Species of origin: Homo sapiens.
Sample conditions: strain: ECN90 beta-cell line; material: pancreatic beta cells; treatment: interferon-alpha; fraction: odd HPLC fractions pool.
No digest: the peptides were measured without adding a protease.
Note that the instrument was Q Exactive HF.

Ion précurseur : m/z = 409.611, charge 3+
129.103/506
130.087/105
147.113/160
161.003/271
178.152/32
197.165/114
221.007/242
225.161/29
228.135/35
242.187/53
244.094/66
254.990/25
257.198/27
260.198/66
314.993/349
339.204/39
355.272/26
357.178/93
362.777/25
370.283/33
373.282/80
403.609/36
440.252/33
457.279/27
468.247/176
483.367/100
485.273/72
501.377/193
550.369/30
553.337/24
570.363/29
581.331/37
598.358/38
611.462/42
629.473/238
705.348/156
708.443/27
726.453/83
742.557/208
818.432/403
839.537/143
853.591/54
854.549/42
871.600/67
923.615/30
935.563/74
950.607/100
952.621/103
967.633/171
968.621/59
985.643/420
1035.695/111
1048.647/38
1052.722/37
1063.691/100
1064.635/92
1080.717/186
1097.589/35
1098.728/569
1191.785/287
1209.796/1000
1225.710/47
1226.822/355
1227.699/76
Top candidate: KINEIKKLLK
Posterior probability: 99%
Other candidates: none in contention
PTMs: none
Chemical formula: C57H107N15O14
Matched intensity: 54%
Bond coverage: 9 of 9
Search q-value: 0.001
From protein: UDP-glucose:glycoprotein glucosyltransferase 2 (UGGT2, Q9NYU1)
Organism: Homo sapiens
Neutral mass: 1225.811 Da
Order taken from the database: none
Peak identities:
129.103  y1-H2O+
130.087  y1-NH3+
147.113  y1+
225.161  b2-NH3+
242.187  b2+
260.198  y2+
339.204  b3-NH3+
355.272  y3-H2O+
357.178  int(INE)
370.283  int(IKK)
373.282  y3+
403.609  prec-H2O+++
457.279  a4+
468.247  b4-NH3+
483.367  y4-H2O+
485.273  b4+
501.377  y4+
570.363  a5+
581.331  b5-NH3+
598.358  b5+
629.473  y5+
708.443  b6-H2O+
726.453  b6+
742.557  y6+
853.591  y7-H2O+
854.549  b7+
871.600  y7+
950.607  b8-NH3+
967.633  b8+
968.621  y8-NH3+
985.643  y8+
1052.722  a9+
1063.691  b9-NH3+
1080.717  b9+
1098.728  y9+
1226.822  prec+